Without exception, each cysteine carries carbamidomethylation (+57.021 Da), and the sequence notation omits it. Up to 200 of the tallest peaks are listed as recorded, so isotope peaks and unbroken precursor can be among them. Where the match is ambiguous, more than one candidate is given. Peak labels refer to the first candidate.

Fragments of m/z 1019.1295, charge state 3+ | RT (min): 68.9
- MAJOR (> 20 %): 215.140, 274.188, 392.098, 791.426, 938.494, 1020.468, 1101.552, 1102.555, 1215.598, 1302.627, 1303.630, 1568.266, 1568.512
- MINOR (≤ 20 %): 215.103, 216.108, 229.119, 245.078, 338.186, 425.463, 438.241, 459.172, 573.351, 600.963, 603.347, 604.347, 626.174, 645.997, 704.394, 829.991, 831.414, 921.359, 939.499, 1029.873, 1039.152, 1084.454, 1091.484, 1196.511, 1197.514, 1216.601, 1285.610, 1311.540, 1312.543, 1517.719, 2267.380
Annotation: 938.494 = y8, 1302.627 = y11, 791.426 = y7, 1101.552 = y9, 1303.630 = y11 isotope, 215.140 = a2, 1215.598 = y10, 274.188 = y2, 1102.555 = y9 isotope, 1311.540 = b12, 1196.511 = b11, 704.394 = y6, 215.103 = internal DV, 603.347 = y5, 459.172 = internal DVED, 1285.610 = y11-NH3, 921.359 = b8-H2O, 1312.543 = b12 isotope, 939.499 = y8 isotope, 245.078 = internal ED, 229.119 = internal ID, 1216.601 = y10 isotope, 1197.514 = b11 isotope, 604.347 = y5 isotope, 216.108 = internal DV isotope
Plausible peptides:
- EIDNESHNSGLDVEDVSNYFSTSLEVR, 90%
Modified residues: none
Formula: C128H195N35O52
Calculated mass: 3054.3690 Da
Precursor error: -0.8 ppm
Intensity explained: 66%
Bond coverage: 10 of 26

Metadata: Biological source: Schistosoma mansoni. Conditions of this sample: material: esophageal fragment; time: adult, 45 days after mouse infection. Protein cleavage by trypsin.